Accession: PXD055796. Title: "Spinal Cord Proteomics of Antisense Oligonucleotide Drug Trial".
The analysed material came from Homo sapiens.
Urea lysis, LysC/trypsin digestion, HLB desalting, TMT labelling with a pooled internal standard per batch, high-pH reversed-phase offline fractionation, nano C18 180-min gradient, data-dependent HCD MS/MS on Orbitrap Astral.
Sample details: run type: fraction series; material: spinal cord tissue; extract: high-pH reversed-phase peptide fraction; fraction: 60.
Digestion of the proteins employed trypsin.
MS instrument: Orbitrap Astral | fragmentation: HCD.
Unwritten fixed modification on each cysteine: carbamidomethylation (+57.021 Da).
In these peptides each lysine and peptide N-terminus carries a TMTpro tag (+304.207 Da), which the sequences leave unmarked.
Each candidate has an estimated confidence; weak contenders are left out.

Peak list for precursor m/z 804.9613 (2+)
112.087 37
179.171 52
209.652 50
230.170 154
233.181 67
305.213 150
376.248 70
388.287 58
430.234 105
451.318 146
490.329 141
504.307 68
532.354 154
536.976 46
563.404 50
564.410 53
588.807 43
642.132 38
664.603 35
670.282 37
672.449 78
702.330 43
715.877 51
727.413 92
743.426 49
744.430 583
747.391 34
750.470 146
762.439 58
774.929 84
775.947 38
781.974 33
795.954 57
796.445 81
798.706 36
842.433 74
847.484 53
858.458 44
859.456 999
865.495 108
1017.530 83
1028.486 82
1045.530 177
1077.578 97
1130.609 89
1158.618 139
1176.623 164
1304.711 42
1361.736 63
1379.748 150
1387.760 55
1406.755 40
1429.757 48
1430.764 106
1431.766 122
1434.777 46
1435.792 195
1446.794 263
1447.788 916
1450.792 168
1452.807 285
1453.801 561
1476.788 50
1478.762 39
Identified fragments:
imm. R-NH3 112.087
cleaved tag 305.213
b1 376.248
b5²⁺ 430.234
y1 451.318
b2 532.354
y2 564.410
b4-NH3 727.413
b4 744.430
y4 750.470
precursor-H2O²⁺ 795.954
precursor-NH3²⁺ 796.445
b5-NH3 842.433
y5-H2O 847.484
b5 859.456
y5 865.495
a7 1017.530
b7-NH3 1028.486
b7 1045.530
y7 1077.578
a8 1130.609
b8 1158.618
Match: ARPDDGELK, probability 99%
PTMs: only the fixed ones
Theoretical neutral mass: 1607.9128 Da
Precursor error: -3.0 ppm
Explained intensity: 43%